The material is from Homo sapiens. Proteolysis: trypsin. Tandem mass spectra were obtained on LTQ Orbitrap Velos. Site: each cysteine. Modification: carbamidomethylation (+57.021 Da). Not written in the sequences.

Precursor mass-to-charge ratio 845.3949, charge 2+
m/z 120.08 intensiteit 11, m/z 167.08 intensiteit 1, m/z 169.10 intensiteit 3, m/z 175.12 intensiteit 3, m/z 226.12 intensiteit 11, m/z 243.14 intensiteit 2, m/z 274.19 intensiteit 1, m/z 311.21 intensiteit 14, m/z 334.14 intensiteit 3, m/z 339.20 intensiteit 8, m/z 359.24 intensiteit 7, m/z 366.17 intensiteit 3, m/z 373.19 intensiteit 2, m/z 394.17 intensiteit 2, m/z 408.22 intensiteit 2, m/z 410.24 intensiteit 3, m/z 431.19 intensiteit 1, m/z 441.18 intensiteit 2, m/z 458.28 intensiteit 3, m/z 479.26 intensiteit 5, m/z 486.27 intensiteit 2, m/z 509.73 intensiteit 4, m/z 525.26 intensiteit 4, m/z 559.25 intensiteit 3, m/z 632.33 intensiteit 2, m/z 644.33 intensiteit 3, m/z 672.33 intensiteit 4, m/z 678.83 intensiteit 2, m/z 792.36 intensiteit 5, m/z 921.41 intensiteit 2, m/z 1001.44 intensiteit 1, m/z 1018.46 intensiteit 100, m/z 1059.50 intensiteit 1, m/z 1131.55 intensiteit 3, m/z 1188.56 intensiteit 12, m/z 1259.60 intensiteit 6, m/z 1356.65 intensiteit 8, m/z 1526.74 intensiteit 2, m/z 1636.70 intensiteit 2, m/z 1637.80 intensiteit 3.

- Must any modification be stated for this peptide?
  Negative.

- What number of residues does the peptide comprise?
  It contains 16 residues.

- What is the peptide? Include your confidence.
  ADFPAGIPECGTDALR (0.99)

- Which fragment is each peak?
  175.12,y_1+
359.24,y_3+
632.33,y_6+
792.36,y_7+
921.41,y_8+
1018.46,y_9+
509.73,y_9++
1131.55,y_10+
1188.56,y_11+
1259.60,y_12+
1356.65,y_13+
678.83,y_13++
334.14,b_3+
431.19,b_4+
559.25,b_6+
672.33,b_7+
1001.44,y_9-NH3+
644.33,a_7+
169.10,int. PA
226.12,int. PAG
339.20,int. PAGI
373.19,int. FPAG
120.08,imm. F

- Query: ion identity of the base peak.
  m/z 1018.46 is y_9+: the last 9 residues (PECGTDALR), charge 1+.